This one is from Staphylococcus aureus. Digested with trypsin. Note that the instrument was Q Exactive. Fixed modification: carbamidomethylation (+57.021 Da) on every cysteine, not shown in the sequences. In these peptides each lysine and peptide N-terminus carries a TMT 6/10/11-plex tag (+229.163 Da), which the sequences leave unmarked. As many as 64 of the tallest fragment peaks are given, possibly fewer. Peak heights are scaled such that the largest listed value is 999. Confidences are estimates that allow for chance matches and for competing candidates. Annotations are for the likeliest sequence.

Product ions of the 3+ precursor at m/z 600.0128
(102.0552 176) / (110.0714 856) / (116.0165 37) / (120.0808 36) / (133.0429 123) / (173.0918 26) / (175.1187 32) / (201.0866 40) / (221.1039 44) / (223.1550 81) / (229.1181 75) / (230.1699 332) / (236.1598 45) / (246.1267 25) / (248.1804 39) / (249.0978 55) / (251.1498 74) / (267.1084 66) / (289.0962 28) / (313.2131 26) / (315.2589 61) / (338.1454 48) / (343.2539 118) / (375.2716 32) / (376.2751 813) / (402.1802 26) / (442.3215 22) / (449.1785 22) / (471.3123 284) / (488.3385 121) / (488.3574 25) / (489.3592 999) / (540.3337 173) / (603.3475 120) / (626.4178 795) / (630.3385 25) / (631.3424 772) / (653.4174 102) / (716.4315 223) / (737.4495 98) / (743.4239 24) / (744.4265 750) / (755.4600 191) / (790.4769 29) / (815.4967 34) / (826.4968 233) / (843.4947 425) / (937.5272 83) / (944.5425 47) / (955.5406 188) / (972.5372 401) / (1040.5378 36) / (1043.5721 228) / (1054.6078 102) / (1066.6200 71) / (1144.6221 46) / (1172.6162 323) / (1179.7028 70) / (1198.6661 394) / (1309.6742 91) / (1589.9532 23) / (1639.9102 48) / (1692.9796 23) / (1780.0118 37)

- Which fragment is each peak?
  y1 +K: 376.2751
y2 +L: 489.3592
y3 +H: 626.4178
y4 +E: 755.4600
y5 +A: 826.4968
y6 +E: 955.5406
y7 +V: 1054.6078
b1 +I: 343.2539
b2 +Q: 471.3123
b3 +C: 631.3424
b4 +I: 744.4265
b5 +V: 843.4947
b6 +E: 972.5372
b7 +A: 1043.5721
b8 +E: 1172.6162
b9 +H: 1309.6742
y4-18: 737.4495
y6-18: 937.5272
a1: 315.2589
a3: 603.3475
a4: 716.4315
a5: 815.4967
a6: 944.5425
a8: 1144.6221
int. EA-28: 173.0918
int. EA: 201.0866
int. HL-28: 223.1550
int. VE: 229.1181
int. EH-18: 249.0978
int. HL: 251.1498
int. EH: 267.1084
int. QC: 289.0962
int. AEH: 338.1454
int. QCI: 402.1802
immonium E: 102.0552
immonium H: 110.0714
immonium C(cam): 133.0429
whole tag: 230.1699

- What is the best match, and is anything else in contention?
  #1 IQCIVEAEHLK [0.99]

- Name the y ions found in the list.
  y1, y2, y3, y4, y5, y6 and y7.

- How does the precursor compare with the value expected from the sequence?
  The m/z should be 600.0148 in theory, so the error is -3.3 ppm.